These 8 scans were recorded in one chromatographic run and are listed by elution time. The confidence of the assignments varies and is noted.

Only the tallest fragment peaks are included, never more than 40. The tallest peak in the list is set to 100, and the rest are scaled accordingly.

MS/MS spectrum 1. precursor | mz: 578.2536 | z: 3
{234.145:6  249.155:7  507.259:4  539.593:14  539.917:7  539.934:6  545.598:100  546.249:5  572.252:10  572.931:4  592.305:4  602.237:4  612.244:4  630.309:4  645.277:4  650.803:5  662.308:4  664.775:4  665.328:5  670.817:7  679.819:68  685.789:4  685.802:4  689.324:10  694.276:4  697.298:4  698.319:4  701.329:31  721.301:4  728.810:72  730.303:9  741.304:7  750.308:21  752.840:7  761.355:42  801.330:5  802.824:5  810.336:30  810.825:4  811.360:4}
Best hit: LYSGRPNSGS[+79.9663]REDSK
Confidence: 45%
Alternative assignments: LYSGRPNS[+79.9663]GSREDSK (confidence 40%); LYS[+79.9663]GRPNSGSREDSK (confidence 5%)
Too few site-determining ions to place the modification firmly.
What each peak is, assuming the first: y2 (234.145), a2 (249.155), precursor-H3PO4^3+ (545.598), precursor-H2O^3+ (572.252), y13-H3PO4^2+ (679.819), b13-H3PO4^2+ (701.329), y13^2+ (728.810), b13-H2O^2+ (741.304), b13^2+ (750.308), y14-H3PO4^2+ (761.355), y6 (801.330), y14^2+ (810.336)

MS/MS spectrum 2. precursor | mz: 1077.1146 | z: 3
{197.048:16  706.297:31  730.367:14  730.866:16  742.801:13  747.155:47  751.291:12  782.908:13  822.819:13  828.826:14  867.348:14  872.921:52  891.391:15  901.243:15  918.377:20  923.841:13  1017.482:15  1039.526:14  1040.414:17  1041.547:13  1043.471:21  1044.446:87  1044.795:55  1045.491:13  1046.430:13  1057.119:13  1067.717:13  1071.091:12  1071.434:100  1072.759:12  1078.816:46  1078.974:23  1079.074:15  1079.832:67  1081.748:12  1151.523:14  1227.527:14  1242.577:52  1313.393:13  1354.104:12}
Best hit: S[+79.9663]HMSGS[+79.9663]PGPGGSNTAPSTPVIGGSDKPGM[+15.9949]EEK
Confidence: 55%
Alternative assignments: S[+79.9663]HMS[+79.9663]GSPGPGGSNTAPSTPVIGGSDKPGM[+15.9949]EEK (confidence 20%); SHMS[+79.9663]GS[+79.9663]PGPGGSNTAPSTPVIGGSDKPGM[+15.9949]EEK (confidence 5%); something else (confidence 20%)
Too few site-determining ions to place the modification firmly.
What each peak is, assuming the first: y6 (706.297), y14^2+ (730.367), y14^2+ M+1 (730.866), b6 (747.155), y17^2+ (872.921), b8 (901.243), b21^2+ (1040.414), precursor-H3PO4^3+ (1044.446), precursor-H2O^3+ (1071.091), precursor-NH3^3+ (1071.434), b13 (1313.393), y28^2+ (1354.104)

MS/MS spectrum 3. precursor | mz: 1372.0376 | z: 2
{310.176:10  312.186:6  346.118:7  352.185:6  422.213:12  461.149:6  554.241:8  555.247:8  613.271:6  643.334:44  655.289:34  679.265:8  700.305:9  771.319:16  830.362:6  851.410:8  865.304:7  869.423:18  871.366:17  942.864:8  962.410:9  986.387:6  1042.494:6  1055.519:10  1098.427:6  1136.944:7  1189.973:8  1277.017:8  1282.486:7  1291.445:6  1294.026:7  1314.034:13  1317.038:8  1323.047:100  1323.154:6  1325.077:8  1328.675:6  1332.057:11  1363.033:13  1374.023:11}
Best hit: GLMAGGRPEGQYS[+79.9663]EDEDTDTDEYK
Confidence: 90%
PTMs: phosphorylation on S13; Molecular formula: C109H164N29O50PS; Calculated mass: 2742.0640 Da; Precursor error: -1.2 ppm; Matched intensity: 54%
What each peak is: y2 (310.176), internal-DEDT (461.149), y4 (554.241), b7 (643.334), y5 (655.289), b9-H2O (851.410), b9 (869.423), y7 (871.366), y8 (986.387), y20-H3PO4^2+ (1136.944), precursor-H3PO4^2+ (1323.047), precursor-H2O^2+ (1363.033)

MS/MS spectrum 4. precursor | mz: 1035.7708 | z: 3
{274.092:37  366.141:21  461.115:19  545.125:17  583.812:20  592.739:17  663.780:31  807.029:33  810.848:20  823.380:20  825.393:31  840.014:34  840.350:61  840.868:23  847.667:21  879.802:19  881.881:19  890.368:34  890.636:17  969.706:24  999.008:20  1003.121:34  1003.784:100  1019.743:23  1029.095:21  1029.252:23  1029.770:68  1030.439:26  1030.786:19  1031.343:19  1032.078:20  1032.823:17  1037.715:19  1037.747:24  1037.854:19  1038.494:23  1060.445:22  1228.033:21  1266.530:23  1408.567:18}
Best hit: SQEMVHLVNKESSET[+79.9663]PDQFM[+15.9949]TADETR
Confidence: 20%
Alternative assignments: SQEMVHLVNKESS[+79.9663]ETPDQFM[+15.9949]TADETR (confidence 20%); SQEMVHLVNKES[+79.9663]SETPDQFM[+15.9949]TADETR (confidence 15%); something else (confidence 45%)
Too few site-determining ions to place the modification firmly.
What each peak is, assuming the first: b10^2+ (583.812), y11^2+ (663.780), b7 (825.393), b15-NH3^2+ (881.881), b15^2+ (890.368), precursor-H3PO4^3+ (1003.121), precursor-H2O^3+ (1029.770), b9 (1038.494), b18^2+ (1060.445)

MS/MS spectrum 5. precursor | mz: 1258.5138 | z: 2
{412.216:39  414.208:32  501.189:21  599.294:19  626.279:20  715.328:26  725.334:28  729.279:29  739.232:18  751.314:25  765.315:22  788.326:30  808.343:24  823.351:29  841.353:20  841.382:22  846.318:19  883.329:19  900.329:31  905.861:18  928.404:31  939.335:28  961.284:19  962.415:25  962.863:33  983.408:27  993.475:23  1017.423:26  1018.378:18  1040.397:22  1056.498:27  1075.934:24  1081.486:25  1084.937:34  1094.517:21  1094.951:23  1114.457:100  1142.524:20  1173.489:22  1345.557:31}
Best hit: TLS[+79.9663]QSSESGTLSSGPPGHTMEVSC[+57.0215]
Confidence: 25%
Alternative assignments: TLSQSS[+79.9663]ESGTLSSGPPGHTMEVSC[+57.0215] (confidence 25%); TLSQSSES[+79.9663]GTLSSGPPGHTMEVSC[+57.0215] (confidence 15%); TLSQS[+79.9663]SESGTLSSGPPGHTMEVSC[+57.0215] (confidence 10%); something else (confidence 25%)
Too few site-determining ions to place the modification firmly.
What each peak is, assuming the first: b4-H3PO4 (412.216), b7-H3PO4 (715.328), b8 (900.329), b9-H2O (939.335), y9 (1017.423), b10-H2O (1040.397), y10 (1114.457), b13 (1345.557)

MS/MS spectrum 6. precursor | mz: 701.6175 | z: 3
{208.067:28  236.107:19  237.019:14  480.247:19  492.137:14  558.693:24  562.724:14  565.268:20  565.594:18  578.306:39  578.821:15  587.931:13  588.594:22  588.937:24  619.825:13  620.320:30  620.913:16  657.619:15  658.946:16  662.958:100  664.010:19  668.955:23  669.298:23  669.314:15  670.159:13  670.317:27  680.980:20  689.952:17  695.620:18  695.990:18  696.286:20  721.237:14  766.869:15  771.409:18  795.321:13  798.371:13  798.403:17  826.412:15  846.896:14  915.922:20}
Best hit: ENS[+79.9663]PC[+57.0215]VT[+79.9663]PVSTATHSLSR
Confidence: 90%
PTMs: phosphorylation on S3, carbamidomethylation on C5 and phosphorylation on T7; Molecular formula: C79H133N25O36P2S; Calculated mass: 2101.8541 Da; Precursor error: -11.1 ppm; Matched intensity: 19%
What each peak is: y9^2+ (480.247), y11^2+ (578.306), y12-H3PO4^2+ (619.825), precursor-H3PO4^3+ (668.955), precursor-H2O^3+ (695.620), y7 (771.409), y14^2+ (798.371), y15^2+ (846.896)

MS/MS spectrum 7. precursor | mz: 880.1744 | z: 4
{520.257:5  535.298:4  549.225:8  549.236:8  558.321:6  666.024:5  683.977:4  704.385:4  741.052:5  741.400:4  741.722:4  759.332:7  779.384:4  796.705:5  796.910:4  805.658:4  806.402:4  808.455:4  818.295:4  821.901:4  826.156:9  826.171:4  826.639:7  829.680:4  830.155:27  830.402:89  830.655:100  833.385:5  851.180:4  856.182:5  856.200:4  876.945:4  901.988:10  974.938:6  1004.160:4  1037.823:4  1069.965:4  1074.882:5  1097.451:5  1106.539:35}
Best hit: TVPLFPHPPVPSLSTSESKPPPQPS[+79.9663]PPTS[+79.9663]PVR
Confidence: 50%
Alternative assignments: something else (confidence 50%)
What each peak is: y9^2+ (549.225), b5 (558.321), y30^4+ (830.155), y30^4+ M+1 (830.402), y30^4+ M+2 (830.655), y7 (833.385), y9 (1097.451), y30^3+ (1106.539)

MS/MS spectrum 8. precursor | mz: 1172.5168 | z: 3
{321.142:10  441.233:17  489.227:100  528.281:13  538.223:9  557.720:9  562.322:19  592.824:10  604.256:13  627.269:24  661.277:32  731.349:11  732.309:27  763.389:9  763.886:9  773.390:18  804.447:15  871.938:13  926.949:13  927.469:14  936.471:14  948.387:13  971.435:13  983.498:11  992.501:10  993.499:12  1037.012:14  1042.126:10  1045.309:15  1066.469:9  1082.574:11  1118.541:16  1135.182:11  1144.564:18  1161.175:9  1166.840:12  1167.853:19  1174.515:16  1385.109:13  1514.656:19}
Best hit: LITSFLELHC[+57.0215]LES[+79.9663]PTELSQSSDSEAGDPASQS
Confidence: 85%
Alternative assignments: something else (confidence 15%)
PTMs: carbamidomethylation on C10 and phosphorylation on S13; Molecular formula: C144H228N37O61PS; Calculated mass: 3514.5335 Da; Precursor error: -1.4 ppm; Matched intensity: 46%
What each peak is: y3 (321.142), internal-PTEL (441.233), y5 (489.227), b5 (562.322), y6 (604.256), y7 (661.277), y8 (732.309), b13-H3PO4^2+ (763.389), b13-H3PO4^2+ M+1 (763.886), b7 (804.447), b16-H3PO4^2+ (926.949), y10 (948.387), b17-H3PO4^2+ (983.498), precursor-NH3^3+ (1166.840)

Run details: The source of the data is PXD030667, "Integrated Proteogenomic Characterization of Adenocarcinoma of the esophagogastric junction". Sample species: Homo sapiens. The sample was digested using trypsin. Instrument = autoflex.